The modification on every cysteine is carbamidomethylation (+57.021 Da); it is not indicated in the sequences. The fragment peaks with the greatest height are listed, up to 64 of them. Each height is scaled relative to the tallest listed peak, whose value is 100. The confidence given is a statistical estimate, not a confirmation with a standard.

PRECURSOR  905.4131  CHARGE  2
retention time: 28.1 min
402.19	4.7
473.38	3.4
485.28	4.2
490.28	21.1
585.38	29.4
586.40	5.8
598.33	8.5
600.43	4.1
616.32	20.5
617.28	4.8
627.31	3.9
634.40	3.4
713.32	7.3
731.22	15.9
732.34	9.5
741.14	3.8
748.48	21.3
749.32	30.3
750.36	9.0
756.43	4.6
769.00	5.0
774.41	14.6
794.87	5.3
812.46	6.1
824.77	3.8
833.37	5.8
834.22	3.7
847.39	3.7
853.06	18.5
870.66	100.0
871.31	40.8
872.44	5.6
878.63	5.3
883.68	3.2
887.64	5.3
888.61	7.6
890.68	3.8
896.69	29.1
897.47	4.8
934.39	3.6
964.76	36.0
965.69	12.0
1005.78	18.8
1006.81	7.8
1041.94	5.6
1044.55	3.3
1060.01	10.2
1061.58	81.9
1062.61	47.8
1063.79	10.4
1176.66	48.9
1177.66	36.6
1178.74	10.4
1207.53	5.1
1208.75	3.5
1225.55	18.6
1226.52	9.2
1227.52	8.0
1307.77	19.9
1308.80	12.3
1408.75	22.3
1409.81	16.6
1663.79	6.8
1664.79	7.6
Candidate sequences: {"GSEGATMDPSEYPELVK": "99%"}
Modified residues: none | Elemental formula: C77H120N18O30S | Calculated mass: 1808.8138 Da | Precursor mass error: -1.2 ppm | Share of listed intensity explained: 58% | Bonds covered: 10 of 16 | Species: Eubacterium limosum | Measured neutral mass: 1808.812 Da | Order taken from the database: G1-S2, G4-A5, S10-E11, P13-V16
Ions assigned: y9 1061.58; y10 1176.66; y9+i 1062.61; y10+i 1177.66; y8 964.76; b8 749.32; y5 585.38; parent-18^2 896.69; y12 1408.75; y6 748.48; b7-18 616.32; y11 1307.77; b12 1225.55; y12+i 1409.81; y11+i 1308.80; y8+i 965.69; b12+i 1226.52; b8+i 750.36; b16+i 1664.79; b16 1663.79; y5+i 586.40; y15^2 833.37; b12-18 1207.53; y14^2 769.00; b5 402.19; b6-18 485.28; b7 634.40

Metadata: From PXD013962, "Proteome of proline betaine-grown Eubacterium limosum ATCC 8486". Sample origin: Eubacterium limosum. Sample details: strain: ATCC 8486; material: cells; medium: defined medium with 50 mM proline betaine; treatment: growth substrate proline betaine. Peptides were generated by digestion with trypsin. Instrument: Orbitrap Fusion. MS2 resolution: low (0.5 m/z tolerance).